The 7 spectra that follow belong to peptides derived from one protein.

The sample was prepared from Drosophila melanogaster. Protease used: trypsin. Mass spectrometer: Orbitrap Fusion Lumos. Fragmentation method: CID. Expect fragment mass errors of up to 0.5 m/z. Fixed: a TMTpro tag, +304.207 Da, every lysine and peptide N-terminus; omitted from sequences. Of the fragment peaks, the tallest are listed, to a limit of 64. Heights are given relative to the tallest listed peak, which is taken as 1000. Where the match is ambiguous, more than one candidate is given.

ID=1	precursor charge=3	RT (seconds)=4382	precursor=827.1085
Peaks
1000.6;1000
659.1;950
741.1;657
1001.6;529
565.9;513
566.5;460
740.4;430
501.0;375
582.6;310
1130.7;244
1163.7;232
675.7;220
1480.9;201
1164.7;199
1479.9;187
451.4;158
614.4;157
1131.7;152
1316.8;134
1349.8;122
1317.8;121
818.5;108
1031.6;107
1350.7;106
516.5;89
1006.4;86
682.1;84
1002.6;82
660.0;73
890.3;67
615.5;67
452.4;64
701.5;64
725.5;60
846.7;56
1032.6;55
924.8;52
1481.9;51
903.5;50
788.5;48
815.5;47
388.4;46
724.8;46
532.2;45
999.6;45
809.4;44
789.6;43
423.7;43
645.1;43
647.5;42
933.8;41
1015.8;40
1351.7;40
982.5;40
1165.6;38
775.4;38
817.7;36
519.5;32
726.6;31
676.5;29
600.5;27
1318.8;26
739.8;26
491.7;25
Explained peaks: y(1) +K = 451.4, y(2) +Y = 614.4, y(3) +S = 701.5, y(4) +S = 788.5, y(6) +PD = 1000.6, y(6)^2 = 501.0, y(7) +Y = 1163.7, y(7)^2 = 582.6, y(8) +W = 1349.8, y(8)^2 = 675.7, y(11)^2 +GQV = 817.7, b(2) +TL = 519.5, b(3) +Q = 647.5, b(4) +Q = 775.4, b(7) +AGQ = 1031.6, b(7)^2 = 516.5, b(8) +V = 1130.7, b(8)^2 = 565.9, b(9) +W = 1316.8, b(9)^2 = 659.1, b(10) +Y = 1479.9, b(10)^2 = 740.4, y(6)-H2O = 982.5, b(15)-H2O^2 = 1006.4, a(5) = 818.5, y(2) iso1 = 615.5, y(6) iso1 = 1001.6, b(7) iso1 = 1032.6, b(8) iso1 = 1131.7, y(7) iso1 = 1164.7, b(9) iso1 = 1317.8, y(8) iso1 = 1350.7, b(10) iso1 = 1480.9
First choice: TLQQAGQVWYPDSSYK, 99%

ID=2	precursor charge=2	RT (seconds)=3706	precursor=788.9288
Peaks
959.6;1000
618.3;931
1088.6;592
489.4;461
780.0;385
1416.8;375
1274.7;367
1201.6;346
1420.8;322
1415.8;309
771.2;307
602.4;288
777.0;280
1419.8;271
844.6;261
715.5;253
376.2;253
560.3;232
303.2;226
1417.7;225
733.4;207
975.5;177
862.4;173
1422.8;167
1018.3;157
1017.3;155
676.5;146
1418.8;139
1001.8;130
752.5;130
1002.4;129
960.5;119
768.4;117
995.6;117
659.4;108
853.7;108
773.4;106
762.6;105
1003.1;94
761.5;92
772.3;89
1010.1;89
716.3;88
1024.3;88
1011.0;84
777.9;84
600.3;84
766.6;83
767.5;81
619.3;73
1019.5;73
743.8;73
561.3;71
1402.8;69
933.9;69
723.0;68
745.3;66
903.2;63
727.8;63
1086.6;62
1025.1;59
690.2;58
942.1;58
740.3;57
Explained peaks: y(2) +QR = 303.2, y(5) +EGE = 618.3, y(6) +D = 733.4, y(7) +E = 862.4, y(8) +I = 975.5, y(9) +L = 1088.6, y(10) +I = 1201.6, b(1) +A = 376.2, b(3) +IL = 602.4, b(4) +I = 715.5, b(5) +E = 844.6, b(6) +D = 959.6, b(9) +EGE = 1274.7, b(10) +Q = 1402.8, y(5)-H2O = 600.3, b(2) or y(4) = 489.4, prec-H2O^2 = 780.0, y(5) iso1 = 619.3, b(6) iso1 = 960.5
First choice: AILIEDEGEQR, 99%

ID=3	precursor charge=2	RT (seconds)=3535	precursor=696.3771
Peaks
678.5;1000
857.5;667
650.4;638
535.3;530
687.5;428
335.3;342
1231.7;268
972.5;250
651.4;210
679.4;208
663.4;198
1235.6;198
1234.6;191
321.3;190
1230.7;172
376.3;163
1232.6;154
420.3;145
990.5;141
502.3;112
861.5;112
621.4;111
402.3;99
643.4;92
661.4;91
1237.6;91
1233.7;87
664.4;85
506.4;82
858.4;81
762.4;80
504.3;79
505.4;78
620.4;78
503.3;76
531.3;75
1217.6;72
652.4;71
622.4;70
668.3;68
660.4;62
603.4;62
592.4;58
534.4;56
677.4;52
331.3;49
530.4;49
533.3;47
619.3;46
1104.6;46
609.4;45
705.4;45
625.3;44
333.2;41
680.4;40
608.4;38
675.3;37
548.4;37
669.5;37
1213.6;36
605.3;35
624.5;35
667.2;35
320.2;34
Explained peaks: y(3) +NLR = 402.3, y(4) +E = 531.3, y(8) = 857.5, y(9) +D = 972.5, b(1) +D = 420.3, b(2) +D = 535.3, b(3) +G = 592.4, b(4) +L = 705.4, b(5) +G = 762.4, b(6) +V = 861.5, b(7) +E = 990.5, b(8) +N = 1104.6, b(9) +L = 1217.6, y(6)-H2O^2 = 335.3, a(4) = 677.4, y(8) iso1 = 858.4
First choice: DDGLGVENLR, 99%

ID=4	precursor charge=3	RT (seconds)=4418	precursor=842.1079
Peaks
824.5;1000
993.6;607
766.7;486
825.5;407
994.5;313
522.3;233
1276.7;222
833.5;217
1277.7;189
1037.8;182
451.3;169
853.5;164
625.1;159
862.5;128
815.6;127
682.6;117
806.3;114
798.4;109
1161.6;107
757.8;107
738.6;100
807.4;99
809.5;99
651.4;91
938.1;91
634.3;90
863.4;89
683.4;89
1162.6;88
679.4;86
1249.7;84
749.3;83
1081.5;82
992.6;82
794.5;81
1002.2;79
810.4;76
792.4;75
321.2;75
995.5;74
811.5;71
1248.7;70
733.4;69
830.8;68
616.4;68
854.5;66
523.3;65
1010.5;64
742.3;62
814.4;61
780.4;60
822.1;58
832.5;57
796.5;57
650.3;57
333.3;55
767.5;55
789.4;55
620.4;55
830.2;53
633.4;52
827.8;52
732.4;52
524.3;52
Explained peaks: y(1) +K = 451.3, y(2) +A = 522.3, y(3) +E = 651.4, y(4) +S = 738.6, y(5) +D = 853.5, y(9) = 1248.7, y(9)^2 = 625.1, y(10)^2 +D = 682.6, y(12)^2 +PA = 766.7, y(16)^2 = 1010.5, b(3) +TVE = 634.3, b(4) +V = 733.4, b(5) +E = 862.5, b(6) +M = 993.6, b(8) +PA = 1161.6, b(9) +D = 1276.7, b(17)^2 = 1037.8, y(3)-H2O = 633.4, y(2) iso1 = 523.3, y(5) iso1 = 854.5, b(5) iso1 = 863.4, b(6) iso1 = 994.5, b(8) iso1 = 1162.6, b(9) iso1 = 1277.7
First choice: TVEVEMPADPANLDSEAK, 99%

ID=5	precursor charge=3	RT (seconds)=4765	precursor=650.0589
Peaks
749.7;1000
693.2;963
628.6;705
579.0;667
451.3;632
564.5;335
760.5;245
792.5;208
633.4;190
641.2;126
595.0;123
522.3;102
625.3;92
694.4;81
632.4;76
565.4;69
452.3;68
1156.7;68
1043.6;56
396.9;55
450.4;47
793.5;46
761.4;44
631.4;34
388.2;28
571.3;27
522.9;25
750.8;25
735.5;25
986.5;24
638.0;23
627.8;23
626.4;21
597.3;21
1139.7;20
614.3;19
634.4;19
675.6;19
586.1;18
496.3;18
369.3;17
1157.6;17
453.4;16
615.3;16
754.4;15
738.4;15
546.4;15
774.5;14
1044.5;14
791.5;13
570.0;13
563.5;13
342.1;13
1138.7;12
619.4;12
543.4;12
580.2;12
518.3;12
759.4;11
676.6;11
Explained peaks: y(1) +K = 451.3, y(2) +I = 564.5, y(4) +VE = 792.5, y(4)^2 = 396.9, y(8)^2 = 595.0, b(4) = 631.4, b(5) +E = 760.5, b(7) +PE = 986.5, b(8) +G = 1043.6, b(8)^2 = 522.3, b(9) +I = 1156.7, b(9)^2 = 579.0, b(10)^2 +V = 628.6, b(11)^2 +E = 693.2, b(12)^2 +I = 749.7, y(1) iso1 = 452.3, y(2) iso1 = 565.4, b(5) iso1 = 761.4, y(4) iso1 = 793.5, b(8) iso1 = 1044.5, b(9) iso1 = 1157.6
First choice: GGVLEPEGIVEIK, 99%

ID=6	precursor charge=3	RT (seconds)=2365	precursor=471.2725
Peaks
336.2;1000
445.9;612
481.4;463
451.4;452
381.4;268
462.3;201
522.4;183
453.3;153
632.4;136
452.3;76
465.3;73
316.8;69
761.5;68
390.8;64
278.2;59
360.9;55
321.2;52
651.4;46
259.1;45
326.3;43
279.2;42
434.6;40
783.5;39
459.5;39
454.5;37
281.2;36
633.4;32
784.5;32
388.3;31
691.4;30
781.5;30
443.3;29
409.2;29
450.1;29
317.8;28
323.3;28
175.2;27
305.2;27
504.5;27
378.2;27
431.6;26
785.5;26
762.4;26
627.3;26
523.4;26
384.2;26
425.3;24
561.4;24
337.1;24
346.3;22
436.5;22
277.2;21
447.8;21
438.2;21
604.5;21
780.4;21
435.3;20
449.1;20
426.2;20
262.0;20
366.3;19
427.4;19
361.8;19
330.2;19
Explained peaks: y(1) +K = 451.4, y(2) +A = 522.4, y(3) +E = 651.4, y(4) +E = 780.4, y(4)^2 = 390.8, b(3) +ANA = 561.4, b(4) +A = 632.4, b(5) +E = 761.5, b(5)^2 = 381.4, b(6)^2 +E = 445.9, b(7)^2 +A = 481.4, y(1) iso1 = 452.3, y(2) iso1 = 523.4
First choice: ANAAEEAK, 98%

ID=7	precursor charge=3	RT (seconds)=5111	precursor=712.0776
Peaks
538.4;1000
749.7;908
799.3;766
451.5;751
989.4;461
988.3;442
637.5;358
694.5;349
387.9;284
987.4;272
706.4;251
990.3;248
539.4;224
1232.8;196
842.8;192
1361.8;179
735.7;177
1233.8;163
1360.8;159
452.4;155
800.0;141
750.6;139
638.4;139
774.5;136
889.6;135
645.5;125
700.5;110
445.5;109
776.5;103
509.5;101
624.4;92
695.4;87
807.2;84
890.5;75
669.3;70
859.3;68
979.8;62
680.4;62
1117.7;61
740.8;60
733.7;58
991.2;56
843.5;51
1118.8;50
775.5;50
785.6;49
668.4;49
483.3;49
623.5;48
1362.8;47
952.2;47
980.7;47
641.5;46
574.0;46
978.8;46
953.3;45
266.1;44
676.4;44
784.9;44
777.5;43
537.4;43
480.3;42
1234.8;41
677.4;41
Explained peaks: y(1) +K = 451.5, y(2) +S = 538.4, y(3) +V = 637.5, y(4) +H = 774.5, y(4)^2 = 387.9, y(7)^2 +DGA = 509.5, y(8)^2 +E = 574.0, y(9)^2 +V = 623.5, y(13)^2 = 859.3, b(4) = 776.5, b(5) +I = 889.6, b(5)^2 = 445.5, b(7) +VE = 1117.7, b(8) +D = 1232.8, b(10) +GA = 1360.8, b(11)^2 +H = 749.7, b(12)^2 +V = 799.3, b(13)^2 +S = 842.8, b(3) or b(9)^2 = 645.5, prec-H2O^3 = 706.4, y(1) iso1 = 452.4, y(2) iso1 = 539.4, y(3) iso1 = 638.4, y(4) iso1 = 775.5, b(4) iso1 = 777.5, b(5) iso1 = 890.5, b(7) iso1 = 1118.8, b(8) iso1 = 1233.8
First choice: LINMIVEDGAHVSK, 99%

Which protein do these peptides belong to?
Acetyl-CoA carboxylase, isoform A (Acc, A1Z784).